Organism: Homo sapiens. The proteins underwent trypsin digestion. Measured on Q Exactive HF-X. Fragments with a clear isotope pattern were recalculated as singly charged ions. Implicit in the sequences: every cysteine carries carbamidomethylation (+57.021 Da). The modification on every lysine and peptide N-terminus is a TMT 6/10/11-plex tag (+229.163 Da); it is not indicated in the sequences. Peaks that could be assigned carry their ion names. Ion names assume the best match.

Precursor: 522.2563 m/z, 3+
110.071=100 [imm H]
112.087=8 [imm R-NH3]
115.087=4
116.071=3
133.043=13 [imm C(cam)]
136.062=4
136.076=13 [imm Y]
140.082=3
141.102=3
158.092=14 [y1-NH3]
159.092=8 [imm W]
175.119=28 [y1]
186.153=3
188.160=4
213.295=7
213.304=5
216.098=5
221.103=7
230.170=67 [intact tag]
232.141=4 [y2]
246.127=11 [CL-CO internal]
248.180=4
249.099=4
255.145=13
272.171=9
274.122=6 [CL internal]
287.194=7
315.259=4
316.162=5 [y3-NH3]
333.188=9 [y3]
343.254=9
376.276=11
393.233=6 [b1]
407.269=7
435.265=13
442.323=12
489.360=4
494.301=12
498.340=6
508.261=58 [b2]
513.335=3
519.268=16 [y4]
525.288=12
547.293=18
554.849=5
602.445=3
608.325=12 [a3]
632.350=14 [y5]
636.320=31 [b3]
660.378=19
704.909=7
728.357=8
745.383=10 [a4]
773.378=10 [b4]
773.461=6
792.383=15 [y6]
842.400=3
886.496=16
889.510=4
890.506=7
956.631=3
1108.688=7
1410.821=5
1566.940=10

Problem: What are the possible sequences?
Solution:
1. YDQHCLWTGR - very high, 99%

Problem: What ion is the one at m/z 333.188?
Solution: That's y3 at m/z 333.188, in other words the last 3 residues (TGR), charge 1+.

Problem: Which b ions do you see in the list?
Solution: b1, b2, b3 and b4.